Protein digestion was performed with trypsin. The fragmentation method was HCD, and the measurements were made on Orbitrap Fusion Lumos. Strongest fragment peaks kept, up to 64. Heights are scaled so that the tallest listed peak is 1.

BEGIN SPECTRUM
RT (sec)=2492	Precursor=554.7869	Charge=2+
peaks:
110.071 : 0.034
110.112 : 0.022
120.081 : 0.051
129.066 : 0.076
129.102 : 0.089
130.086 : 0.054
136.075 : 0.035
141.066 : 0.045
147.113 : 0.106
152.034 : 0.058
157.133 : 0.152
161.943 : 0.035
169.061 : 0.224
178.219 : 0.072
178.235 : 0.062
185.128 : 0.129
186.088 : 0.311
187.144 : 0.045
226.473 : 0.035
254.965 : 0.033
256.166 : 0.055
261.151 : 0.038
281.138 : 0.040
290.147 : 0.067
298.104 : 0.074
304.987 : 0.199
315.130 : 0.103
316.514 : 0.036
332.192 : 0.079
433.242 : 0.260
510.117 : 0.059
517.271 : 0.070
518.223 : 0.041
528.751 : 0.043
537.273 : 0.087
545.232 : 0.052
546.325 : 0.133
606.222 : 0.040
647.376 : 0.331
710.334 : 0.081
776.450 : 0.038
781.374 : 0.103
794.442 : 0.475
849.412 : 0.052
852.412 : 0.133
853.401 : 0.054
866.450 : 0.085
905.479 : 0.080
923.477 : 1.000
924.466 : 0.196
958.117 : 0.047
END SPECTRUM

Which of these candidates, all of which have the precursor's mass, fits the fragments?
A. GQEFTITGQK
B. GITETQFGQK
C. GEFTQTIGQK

Final answer: A, GQEFTITGQK.

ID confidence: firm
Assignments:
y1: 147.113
y3: 332.192
y4: 433.242
y5: 546.325
y6: 647.376
y7: 794.442
y8: 923.477
b2: 186.088
b3: 315.130
y1-H2O: 129.102
y1-NH3: 130.086
y8-H2O: 905.479
y9-H2O(2+): 517.271
b2-NH3: 169.061
b3-NH3: 298.104
b5-H2O: 545.232
immonium F: 120.081